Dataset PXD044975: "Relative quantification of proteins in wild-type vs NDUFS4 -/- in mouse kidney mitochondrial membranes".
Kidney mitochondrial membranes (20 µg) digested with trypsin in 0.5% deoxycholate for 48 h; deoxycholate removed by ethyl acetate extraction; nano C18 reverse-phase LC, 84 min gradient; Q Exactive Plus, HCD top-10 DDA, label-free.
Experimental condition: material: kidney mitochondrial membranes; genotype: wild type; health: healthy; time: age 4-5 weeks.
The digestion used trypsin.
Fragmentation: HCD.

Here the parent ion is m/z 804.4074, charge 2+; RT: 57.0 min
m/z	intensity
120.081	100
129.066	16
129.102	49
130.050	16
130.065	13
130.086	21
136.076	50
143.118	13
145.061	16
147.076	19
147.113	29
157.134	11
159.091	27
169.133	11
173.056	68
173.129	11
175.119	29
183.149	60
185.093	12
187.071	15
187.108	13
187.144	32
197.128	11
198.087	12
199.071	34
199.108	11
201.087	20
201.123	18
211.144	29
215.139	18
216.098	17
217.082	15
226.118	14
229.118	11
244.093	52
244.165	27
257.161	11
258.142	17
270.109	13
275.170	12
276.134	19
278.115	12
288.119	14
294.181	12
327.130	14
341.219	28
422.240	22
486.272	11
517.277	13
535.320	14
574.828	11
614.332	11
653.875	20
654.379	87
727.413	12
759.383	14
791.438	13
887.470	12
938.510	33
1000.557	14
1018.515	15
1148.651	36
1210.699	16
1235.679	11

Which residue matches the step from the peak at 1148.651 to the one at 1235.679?
It works out to 87.028, which fits serine (S) (residue mass 87.032).

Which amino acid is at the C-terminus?
Lysine, written K.

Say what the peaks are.
147.113  y1 +K
275.170  y2 +Q
422.240  y3 +F
535.320  y4 +L
791.438  y6 +QQ
938.510  y7 +F
1148.651  y9 +PI
574.828  y9 2+
1235.679  y10 +S
173.056  b2 +DG
244.093  b3 +A
129.102  y1-H2O
130.086  y1-NH3
257.161  y2-H2O
258.142  y2-NH3
145.061  a2
216.098  a3
270.109  int(AES-H2O)
288.119  int(AES)
486.272  int(PIFQ)
517.277  int(IFQQ)
614.332  int(PIFQQ)
727.413  int(PIFQQL)
120.081  F immonium

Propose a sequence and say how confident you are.
* DGAESPIFQQLFQK, confident, 99%

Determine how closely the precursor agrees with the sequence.
m/z calculated: 804.4068. Resulting error: +0.7 ppm.